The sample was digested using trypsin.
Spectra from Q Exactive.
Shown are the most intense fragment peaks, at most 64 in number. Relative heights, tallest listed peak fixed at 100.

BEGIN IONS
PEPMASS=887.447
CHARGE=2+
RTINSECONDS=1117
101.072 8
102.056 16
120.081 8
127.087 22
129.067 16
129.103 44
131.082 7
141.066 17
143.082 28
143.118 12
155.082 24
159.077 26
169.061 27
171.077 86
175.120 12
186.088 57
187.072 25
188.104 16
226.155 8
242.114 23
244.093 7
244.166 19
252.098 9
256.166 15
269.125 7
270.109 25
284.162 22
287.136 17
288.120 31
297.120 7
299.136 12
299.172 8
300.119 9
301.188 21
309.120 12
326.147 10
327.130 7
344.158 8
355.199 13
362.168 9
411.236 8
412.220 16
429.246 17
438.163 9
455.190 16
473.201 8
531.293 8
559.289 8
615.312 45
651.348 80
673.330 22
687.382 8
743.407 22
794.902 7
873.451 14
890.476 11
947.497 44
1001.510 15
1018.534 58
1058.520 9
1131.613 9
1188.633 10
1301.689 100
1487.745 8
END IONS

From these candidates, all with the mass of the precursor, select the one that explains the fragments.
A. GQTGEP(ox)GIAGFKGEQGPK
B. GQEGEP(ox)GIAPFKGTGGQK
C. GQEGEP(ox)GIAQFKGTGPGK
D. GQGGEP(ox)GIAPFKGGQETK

A. Matches (b and y ions) = 19 for A, 2 for B, 3 for C and 2 for D.

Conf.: probable, 90%
Peak assignments: 244.166 y2 +PK, 301.188 y3 +G, 429.246 y4 +Q, 615.312 y6 +GE, 743.407 y7 +K, 890.476 y8 +F, 947.497 y9 +G, 1018.534 y10 +A, 1131.613 y11 +I, 1188.633 y12 +G, 1301.689 y13 +P(ox), 651.348 y13++, 1487.745 y15 +GE, 794.902 y16++ +T, 186.088 b2 +GQ, 287.136 b3 +T, 344.158 b4 +G, 473.201 b5 +E, 673.330 b14++, 129.103 y1-H2O, 226.155 y2-H2O, 284.162 y3-NH3, 411.236 y4-H2O, 412.220 y4-NH3, 873.451 y8-NH3, 1001.510 y10-NH3, 169.061 b2-NH3, 269.125 b3-H2O, 270.109 b3-NH3, 326.147 b4-H2O, 327.130 b4-NH3, 455.190 b5-H2O, 127.087 int GP-CO, 129.067 int AG, 131.082 int TG-CO, 141.066 int TG-H2O, 143.082 int P(ox)G-CO, 155.082 int GP, 159.077 int TG, 171.077 int P(ox)G, 187.072 int GE, 288.120 int TGE, 299.172 int GIAG, 300.119 int GEP(ox), 355.199 int P(ox)GIA, 559.289 int P(ox)GIAGF, 101.072 Q immonium, 102.056 E immonium, 120.081 F immonium